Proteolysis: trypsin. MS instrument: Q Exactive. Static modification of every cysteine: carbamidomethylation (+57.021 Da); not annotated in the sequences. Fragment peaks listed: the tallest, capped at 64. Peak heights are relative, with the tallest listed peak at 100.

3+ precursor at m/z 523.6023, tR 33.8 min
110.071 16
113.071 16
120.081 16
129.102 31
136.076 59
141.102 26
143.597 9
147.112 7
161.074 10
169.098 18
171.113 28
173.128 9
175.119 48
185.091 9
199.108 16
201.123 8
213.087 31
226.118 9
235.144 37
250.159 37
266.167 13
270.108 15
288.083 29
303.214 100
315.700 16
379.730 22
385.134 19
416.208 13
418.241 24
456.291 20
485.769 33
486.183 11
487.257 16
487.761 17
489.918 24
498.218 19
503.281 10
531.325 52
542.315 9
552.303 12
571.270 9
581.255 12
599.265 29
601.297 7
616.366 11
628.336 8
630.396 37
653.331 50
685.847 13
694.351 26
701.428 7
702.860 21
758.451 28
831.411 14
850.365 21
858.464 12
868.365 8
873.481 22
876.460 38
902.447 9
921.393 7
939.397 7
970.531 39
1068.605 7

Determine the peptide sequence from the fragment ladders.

With a charge of 3+, the precursor at m/z 523.6023 amounts to 1567.785 Da as a neutral molecule.

The y-ion series, read from the C-terminus, with a start of 19.018 (water plus a proton):
y1 175.119: +156.101 = R
y2 303.214: +128.095 = K
y3 418.241: +115.027 = D
y4 531.325: +113.084 = L/I
y5 630.396: +99.071 = V
y6 701.428: +71.032 = A
y7 758.451: +57.023 = G
y8 873.481: +115.030 = D
y9 970.531: +97.050 = P
MH+ exceeds the last y ion by 598.26, corresponding to a gap, left open

Stepping through the b ions from the N-terminus, beginning from a proton (1.007):
b2 199.108: +198.101 = a mass that would fit P + T
b 486.183: +287.075 = a gap, left open
b 599.265: +113.082 = L/I
b 868.365: +269.100 = a gap, left open
b 939.397: +71.032 = A

Partial sequence: <198.101><287.075>LPDGAVLDKR. L is written for L/I.

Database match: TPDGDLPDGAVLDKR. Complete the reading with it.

198.101 Da is TP, whose residues add up to 198.100.
287.075 Da is DGD, whose residues add up to 287.075.
Peptide mass: 1567.784 Da (calculated).

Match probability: 99%
Peaks accounted for: 143.597 y2-NH3++ | 171.113 a2 | 175.119 y1 | 185.091 PD-CO internal | 199.108 b2 | 213.087 PD internal | 266.167 y4++ | 270.108 PDG internal | 288.083 DGD internal | 303.214 y2 | 315.700 y5++ | 379.730 y7++ | 385.134 PDGD internal | 418.241 y3 | 485.769 y9++ | 486.183 b5 | 489.918 y14+++ | 498.218 PDGDL internal | 531.325 y4 | 542.315 y10++ | 571.270 a6 | 581.255 b6-H2O | 599.265 b6 | 628.336 y12++ | 630.396 y5 | 685.847 y13++ | 701.428 y6 | 758.451 y7 | 850.365 b9-H2O | 868.365 b9 | 873.481 y8 | 921.393 b10-H2O | 939.397 b10 | 970.531 y9